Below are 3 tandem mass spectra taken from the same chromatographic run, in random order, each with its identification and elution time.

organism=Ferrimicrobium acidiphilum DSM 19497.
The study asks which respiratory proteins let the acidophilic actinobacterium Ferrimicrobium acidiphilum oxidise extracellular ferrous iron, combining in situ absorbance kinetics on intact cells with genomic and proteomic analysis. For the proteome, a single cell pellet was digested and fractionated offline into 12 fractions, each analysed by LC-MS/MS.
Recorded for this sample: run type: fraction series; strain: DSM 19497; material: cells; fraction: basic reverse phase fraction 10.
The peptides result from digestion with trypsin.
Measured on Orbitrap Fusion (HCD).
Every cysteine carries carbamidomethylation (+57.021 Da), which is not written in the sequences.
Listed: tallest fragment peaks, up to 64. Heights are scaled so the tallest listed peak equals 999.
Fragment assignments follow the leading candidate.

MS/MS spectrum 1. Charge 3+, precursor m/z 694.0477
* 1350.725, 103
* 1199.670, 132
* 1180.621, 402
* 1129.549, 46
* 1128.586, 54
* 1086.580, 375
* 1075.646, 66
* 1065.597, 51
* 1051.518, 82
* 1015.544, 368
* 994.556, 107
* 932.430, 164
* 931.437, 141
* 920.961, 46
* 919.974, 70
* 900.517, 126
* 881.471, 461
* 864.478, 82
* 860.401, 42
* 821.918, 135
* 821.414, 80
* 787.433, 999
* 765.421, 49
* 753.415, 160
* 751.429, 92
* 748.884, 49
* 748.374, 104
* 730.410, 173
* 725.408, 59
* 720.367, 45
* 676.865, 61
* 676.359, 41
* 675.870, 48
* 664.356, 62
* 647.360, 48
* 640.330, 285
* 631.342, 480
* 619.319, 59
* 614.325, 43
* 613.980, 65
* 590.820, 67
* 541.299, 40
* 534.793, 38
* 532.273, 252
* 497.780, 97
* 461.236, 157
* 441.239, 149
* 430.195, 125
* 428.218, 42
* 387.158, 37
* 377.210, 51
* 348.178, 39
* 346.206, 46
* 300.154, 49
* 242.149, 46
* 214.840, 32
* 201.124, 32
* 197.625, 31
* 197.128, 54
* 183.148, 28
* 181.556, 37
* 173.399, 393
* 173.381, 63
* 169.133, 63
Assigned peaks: 242.149 is internal LQ, 300.154 is internal IAD, 346.206 is y3, 377.210 is b7^2, 430.195 is b4, 441.239 is b8^2, 461.236 is y4, 497.780 is b9^2, 532.273 is y5, 534.793 is y11-H2O^2, 590.820 is b11^2, 631.342 is y6, 640.330 is b6, 647.360 is b12^2, 664.356 is y13^2, 675.870 is b13^2, 725.408 is b14^2, 730.410 is y7, 753.415 is b7, 787.433 is y8, 881.471 is b8, 900.517 is y9, 994.556 is b9, 1015.544 is y10, 1065.597 is b10, 1086.580 is y11, 1180.621 is b11, 1199.670 is y12, 1350.725 is b13
Assignment: DKDAPILQIADLGVVADAQK (confidence 99%)
tR = 39.4 min

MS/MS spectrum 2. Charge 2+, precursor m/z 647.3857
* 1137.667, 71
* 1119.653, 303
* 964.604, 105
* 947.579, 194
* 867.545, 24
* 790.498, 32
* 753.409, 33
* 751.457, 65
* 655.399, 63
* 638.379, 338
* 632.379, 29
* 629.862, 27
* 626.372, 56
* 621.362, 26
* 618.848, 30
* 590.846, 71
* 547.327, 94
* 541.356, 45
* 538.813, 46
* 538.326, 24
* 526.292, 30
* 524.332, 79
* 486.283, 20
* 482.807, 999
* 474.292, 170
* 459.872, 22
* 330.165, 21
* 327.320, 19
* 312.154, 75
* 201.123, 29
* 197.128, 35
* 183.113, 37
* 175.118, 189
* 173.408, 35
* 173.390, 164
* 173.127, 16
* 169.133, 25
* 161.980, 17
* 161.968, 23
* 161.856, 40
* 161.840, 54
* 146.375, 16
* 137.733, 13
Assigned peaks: 169.133 is internal PV-CO, 173.127 is a2, 175.118 is y1, 183.113 is b2-H2O, 197.128 is internal PV, 201.123 is b2, 312.154 is b3-H2O, 330.165 is b3, 474.292 is y8-NH3^2, 482.807 is y8^2, 524.332 is y4-NH3, 526.292 is b5, 538.326 is y9-H2O^2, 538.813 is y9-NH3^2, 541.356 is y4, 547.327 is y9^2, 590.846 is y10^2, 621.362 is b6-H2O, 638.379 is prec-H2O^2, 655.399 is y5, 751.457 is y6-NH3, 753.409 is b7, 867.545 is y7, 947.579 is y8-NH3, 964.604 is y8, 1119.653 is b10
Assignment: LSEPVLNPIRR (confidence 99%)
tR = 25.6 min

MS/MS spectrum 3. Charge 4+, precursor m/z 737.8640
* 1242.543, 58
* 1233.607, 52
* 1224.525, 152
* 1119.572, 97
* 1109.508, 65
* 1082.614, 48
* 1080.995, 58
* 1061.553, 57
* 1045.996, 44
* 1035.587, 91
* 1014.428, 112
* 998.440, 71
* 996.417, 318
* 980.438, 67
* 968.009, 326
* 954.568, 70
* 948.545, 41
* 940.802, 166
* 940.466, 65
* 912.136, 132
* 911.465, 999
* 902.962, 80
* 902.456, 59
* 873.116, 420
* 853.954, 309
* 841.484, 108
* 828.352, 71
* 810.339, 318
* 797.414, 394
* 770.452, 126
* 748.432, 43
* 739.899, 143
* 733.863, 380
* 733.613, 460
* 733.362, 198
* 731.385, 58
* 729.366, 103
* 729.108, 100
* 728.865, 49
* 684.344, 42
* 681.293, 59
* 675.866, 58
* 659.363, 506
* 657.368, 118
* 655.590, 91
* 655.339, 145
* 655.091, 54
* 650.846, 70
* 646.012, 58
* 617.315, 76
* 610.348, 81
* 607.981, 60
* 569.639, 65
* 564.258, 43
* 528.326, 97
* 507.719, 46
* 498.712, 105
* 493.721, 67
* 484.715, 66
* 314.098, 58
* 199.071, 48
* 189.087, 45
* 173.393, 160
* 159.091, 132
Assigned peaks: 159.091 is immonium W, 189.087 is a2, 199.071 is b2-H2O, 314.098 is b3-H2O, 498.712 is b8-H2O^2, 507.719 is b8^2, 528.326 is y4, 564.258 is b9^2, 569.639 is y14^3, 607.981 is y15^3, 610.348 is y10^2, 655.091 is y21^4, 655.339 is y21^4 13C, 655.590 is y21^4 13C2, 657.368 is y5, 675.866 is y11^2, 681.293 is b6-H2O, 731.385 is y12-NH3^2, 733.362 is prec-H2O^4, 733.613 is prec-NH3^4, 733.863 is prec-NH3^4 13C, 739.899 is y12^2, 770.452 is y6, 797.414 is y13^2, 810.339 is b7-H2O, 828.352 is b7, 841.484 is y7, 853.954 is y14^2, 873.116 is y21^3, 902.456 is y15-H2O^2, 902.962 is y15-NH3^2, 911.465 is y15^2, 940.466 is y23^3, 940.802 is y23^3 13C, 954.568 is y8, 968.009 is y16^2, 996.417 is b8-H2O, 1014.428 is b8, 1080.995 is b18-H2O^2, 1109.508 is b9-H2O, 1224.525 is b10-H2O, 1242.543 is b10
Assignment: ESDPNREWLDLDQMHQLALEQRPK (confidence 99%)
tR = 32.8 min